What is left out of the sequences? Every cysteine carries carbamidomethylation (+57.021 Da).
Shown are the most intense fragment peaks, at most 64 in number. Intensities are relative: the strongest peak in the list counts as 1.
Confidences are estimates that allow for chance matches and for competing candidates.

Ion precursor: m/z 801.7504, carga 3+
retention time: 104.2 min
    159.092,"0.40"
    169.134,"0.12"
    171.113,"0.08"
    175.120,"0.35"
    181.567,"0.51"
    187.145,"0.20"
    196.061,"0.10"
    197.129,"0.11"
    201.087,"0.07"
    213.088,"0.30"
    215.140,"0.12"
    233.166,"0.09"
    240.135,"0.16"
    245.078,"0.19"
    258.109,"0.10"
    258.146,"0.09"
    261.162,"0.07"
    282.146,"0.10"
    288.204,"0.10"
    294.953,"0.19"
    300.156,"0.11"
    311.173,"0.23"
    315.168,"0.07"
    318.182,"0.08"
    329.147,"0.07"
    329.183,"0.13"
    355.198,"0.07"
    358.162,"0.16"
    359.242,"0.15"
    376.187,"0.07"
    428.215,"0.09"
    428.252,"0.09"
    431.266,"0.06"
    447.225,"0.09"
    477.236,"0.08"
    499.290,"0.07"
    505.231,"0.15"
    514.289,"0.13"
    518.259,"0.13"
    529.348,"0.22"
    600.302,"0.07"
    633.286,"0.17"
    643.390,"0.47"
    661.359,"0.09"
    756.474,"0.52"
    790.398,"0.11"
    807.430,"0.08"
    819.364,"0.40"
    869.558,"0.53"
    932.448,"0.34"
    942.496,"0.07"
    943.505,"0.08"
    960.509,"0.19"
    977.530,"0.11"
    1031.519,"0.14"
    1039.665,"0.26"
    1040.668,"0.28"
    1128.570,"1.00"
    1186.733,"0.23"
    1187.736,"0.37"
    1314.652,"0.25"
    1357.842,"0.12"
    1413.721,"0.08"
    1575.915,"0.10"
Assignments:
mz,ion
1128.570,y9
819.364,y6
159.092,immonium W
175.120,y1
932.448,y7
1314.652,y10
245.078,b2
633.286,y5
358.162,b3
505.231,b4
1031.519,y8
518.259,y4
477.236,a4
1413.721,y11
376.187,internal DLF
600.302,b5-H2O
Candidate: EDLFITTK(+42.01)VWPVLWDEVDR, probability 99%
Molecular formula: C113H167N25O33; Precursor mass error: +5.6 ppm; Explained intensity: 34%; Source protein: D-arabinose dehydrogenase [NAD(P)+] heavy chain (ARA1, P38115); Protein positions: 93-111; Species: Saccharomyces cerevisiae; Neutral mass: 2402.229 Da

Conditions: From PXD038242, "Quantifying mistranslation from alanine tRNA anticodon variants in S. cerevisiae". The sample originates from Saccharomyces cerevisiae. Sample conditions: material: cells; medium: medium lacking leucine and uracil. Proteolytic enzyme: trypsin. Precursors were fragmented using HCD; instrument: Orbitrap Eclipse.